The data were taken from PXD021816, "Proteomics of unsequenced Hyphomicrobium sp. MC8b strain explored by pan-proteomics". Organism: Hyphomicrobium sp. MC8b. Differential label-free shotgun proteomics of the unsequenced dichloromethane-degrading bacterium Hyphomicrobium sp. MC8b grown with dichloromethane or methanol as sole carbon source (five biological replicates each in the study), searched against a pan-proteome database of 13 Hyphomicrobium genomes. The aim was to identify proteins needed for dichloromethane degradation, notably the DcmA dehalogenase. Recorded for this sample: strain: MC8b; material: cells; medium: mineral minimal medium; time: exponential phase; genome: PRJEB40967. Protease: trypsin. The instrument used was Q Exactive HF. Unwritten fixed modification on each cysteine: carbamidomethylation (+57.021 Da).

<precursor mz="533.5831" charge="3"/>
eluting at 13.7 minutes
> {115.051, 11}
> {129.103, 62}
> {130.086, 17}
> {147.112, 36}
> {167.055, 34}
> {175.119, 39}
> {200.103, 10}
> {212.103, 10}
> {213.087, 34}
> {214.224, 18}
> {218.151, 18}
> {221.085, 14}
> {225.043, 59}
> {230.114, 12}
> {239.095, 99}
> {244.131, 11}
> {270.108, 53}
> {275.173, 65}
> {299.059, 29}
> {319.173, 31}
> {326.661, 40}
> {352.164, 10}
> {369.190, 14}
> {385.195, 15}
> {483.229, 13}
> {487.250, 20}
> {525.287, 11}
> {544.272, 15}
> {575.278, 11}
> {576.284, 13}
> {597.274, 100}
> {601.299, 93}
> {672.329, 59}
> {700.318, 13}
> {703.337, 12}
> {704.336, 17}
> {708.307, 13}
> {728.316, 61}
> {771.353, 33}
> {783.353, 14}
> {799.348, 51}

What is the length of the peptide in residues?
The peptide has 18 residues.

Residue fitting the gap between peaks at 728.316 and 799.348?
The difference is 71.032, which corresponds to alanine (A), residue mass 71.037.

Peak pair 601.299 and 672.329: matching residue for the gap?
The gap amounts to 71.030; the matching residue is alanine (A) at residue mass 71.037.

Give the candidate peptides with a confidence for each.
GGGGRPDMAQAGGPDGAK - confident

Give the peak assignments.
b7 597.27 | y7 601.30 | y3 275.17 | y1-H2O 129.10 | b8 728.32 | y8 672.33 | int GPD 270.11 | b9 799.35 | y1 147.11 | int PD 213.09 | y17²⁺ 771.35 | y5 487.25 | y2 218.15 | y1-NH3 130.09 | y6 544.27 | b5 385.20 | int RPD 369.19 | y9-NH3 783.35 | a8 700.32 | b2 115.05 | y5²⁺ 244.13 | int GGP 212.10 | int AQ 200.10

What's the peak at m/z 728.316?
Peak at m/z 728.316, assigned b8: the first 8 residues (GGGGRPDM), charge 1+.

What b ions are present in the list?
b2, b5, b7, b8 and b9.

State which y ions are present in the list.
y1, y2, y3, y5, y6, y7, y8 and y17.